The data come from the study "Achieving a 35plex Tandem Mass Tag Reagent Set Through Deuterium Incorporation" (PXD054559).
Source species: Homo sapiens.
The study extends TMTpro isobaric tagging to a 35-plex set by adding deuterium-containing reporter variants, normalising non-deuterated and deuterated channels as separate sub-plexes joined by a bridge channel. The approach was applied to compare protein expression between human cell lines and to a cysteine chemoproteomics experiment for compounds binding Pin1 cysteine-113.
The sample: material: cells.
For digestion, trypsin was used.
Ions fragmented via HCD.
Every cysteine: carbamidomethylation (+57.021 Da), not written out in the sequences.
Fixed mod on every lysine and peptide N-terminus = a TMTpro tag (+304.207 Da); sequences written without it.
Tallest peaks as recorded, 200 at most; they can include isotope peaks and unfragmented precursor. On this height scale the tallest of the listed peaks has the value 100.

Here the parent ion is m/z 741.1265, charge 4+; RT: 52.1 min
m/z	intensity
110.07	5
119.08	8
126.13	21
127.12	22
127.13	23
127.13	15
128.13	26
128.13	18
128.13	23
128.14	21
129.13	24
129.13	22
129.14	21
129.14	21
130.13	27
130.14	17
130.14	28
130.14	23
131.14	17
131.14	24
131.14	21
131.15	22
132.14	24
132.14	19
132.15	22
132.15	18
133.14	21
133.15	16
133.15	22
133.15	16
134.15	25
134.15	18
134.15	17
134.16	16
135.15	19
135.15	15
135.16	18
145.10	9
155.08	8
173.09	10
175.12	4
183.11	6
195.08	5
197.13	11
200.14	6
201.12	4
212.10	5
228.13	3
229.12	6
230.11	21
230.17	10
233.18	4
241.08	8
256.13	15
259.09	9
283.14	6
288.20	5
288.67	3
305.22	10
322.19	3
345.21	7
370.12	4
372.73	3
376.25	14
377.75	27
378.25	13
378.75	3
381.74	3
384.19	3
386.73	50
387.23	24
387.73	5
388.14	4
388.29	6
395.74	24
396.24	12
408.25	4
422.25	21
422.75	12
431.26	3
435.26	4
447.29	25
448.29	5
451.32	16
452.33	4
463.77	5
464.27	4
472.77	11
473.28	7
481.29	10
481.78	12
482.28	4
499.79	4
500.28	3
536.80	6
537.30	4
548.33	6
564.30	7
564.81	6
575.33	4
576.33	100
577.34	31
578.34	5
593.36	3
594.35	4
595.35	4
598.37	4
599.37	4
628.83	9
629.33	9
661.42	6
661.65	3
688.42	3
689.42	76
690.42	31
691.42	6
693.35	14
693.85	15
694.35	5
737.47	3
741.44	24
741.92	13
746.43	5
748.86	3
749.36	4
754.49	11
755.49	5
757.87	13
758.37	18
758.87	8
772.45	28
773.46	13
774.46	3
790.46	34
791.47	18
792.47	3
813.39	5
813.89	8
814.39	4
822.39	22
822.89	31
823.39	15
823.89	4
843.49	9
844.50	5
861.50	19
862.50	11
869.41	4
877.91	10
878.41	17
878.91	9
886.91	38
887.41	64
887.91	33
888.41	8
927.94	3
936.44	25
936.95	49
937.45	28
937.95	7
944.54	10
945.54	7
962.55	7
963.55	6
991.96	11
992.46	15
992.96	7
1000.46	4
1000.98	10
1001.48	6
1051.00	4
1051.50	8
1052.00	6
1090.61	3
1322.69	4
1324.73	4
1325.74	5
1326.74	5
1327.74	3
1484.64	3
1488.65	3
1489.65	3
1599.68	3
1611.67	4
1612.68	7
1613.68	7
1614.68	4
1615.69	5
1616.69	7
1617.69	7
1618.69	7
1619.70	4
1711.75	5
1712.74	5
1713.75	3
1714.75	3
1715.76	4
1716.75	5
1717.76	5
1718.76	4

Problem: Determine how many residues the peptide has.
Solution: Residue count: 20.

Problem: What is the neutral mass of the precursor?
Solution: Subtract 1.00728 from the m/z and multiply the result by 4: 2960.477 Da.

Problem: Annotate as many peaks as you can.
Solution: b(3) = 576.33; b(4) = 689.42; y(11)^2+i = 887.41; y(12)^2+i = 936.95; y(11)^2 = 886.91; b(5) = 790.46; y(11)^2+2i = 887.91; b(4)+i = 690.42; y(10)^2+i = 822.89; b(3)+i = 577.34; y(12)^2+2i = 937.45; b(5)-H2O = 772.45; reporter = 130.14; reporter = 130.13; y(3)^2 = 377.75; reporter = 128.13; reporter = 134.15; y(12)^2 = 936.44; b(2) = 447.29; reporter = 129.13; reporter = 132.14; reporter = 131.14; reporter = 130.14; reporter = 128.13; reporter = 127.13; reporter = 132.15; reporter = 127.12; reporter = 129.13; reporter = 133.15; reporter = 131.15; y(10)^2 = 822.39; reporter = 128.14; reporter = 129.14; int TQ = 230.11; reporter = 129.14; reporter = 126.13; reporter = 131.14; reporter = 133.14; reporter = 132.14; b(6) = 861.50; reporter = 135.15; reporter = 132.15; reporter = 135.16; reporter = 128.13; b(5)+i = 791.47; y(16)^3 = 758.37; reporter = 134.15; reporter = 131.14; y(11)-NH3^2 = 878.41; reporter = 130.14; reporter = 134.15; reporter = 133.15; reporter = 133.15; reporter = 134.16; y(1) = 451.32; reporter = 127.13; y(10)^2+2i = 823.39; y(8)^2+i = 693.85; reporter = 135.15; y(13)-NH3^2+i = 992.46; y(8)^2 = 693.35; b(1) = 376.25; y(9)^2 = 757.87; b(5)-H2O+i = 773.46; y(3)^2+i = 378.25; y(3) = 754.49; b(6)+i = 862.50; y(13)-NH3^2 = 991.96; int TA = 173.09; intact tag = 305.22; b(7)-H2O = 944.54; y(11)-H2O^2 = 877.91; b(6)-H2O = 843.49; y(11)-NH3^2+i = 878.91; int EE = 259.09; int TA-CO = 145.10; y(7)^2+i = 629.33; y(7)^2 = 628.83; y(10)-NH3^2 = 813.89; int TA-H2O = 155.08; y(11)^2+3i = 888.41; int EE-H2O = 241.08; y(14)^2+i = 1051.50; b(7)-H2O+i = 945.54; b(7) = 962.55; y(6)^2 = 564.30; y(13)-NH3^2+2i = 992.96; y(12)^2+3i = 937.95; int QV-CO = 200.14; b(4)+2i = 691.42; a(4) = 661.42; int VE = 229.12; y(14)^2+2i = 1052.00; y(6)^2+i = 564.81; b(7)+i = 963.55; a(3) = 548.33; b(3)+2i = 578.34; y(8)^2+2i = 694.35; b(2)+i = 448.29; y(3)+i = 755.49; b(6)-H2O+i = 844.50; y(10)-H2O^2 = 813.39; int TQ-H2O = 212.10; y(5)^2 = 499.79; y(10)-NH3^2+i = 814.39; y(9)-NH3^2 = 749.36; int VE-CO = 201.12; int EEE = 388.14; y(13)^2 = 1000.46; y(14)^2 = 1051.00; y(4)^2 = 435.26; int EEE-H2O = 370.12; y(1)+i = 452.33; y(10)^2+3i = 823.89; b(5)+2i = 792.47; y(12)-NH3^2 = 927.94; b(8) = 1090.61; int QV = 228.13; y(5)^2+i = 500.28; y(9)-H2O^2 = 748.86; y(3)-NH3 = 737.47; b(5)-H2O+2i = 774.46; y(3)^2+2i = 378.75

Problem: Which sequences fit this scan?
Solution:
1) AAELTATQVEEEEEEEDFRK 99%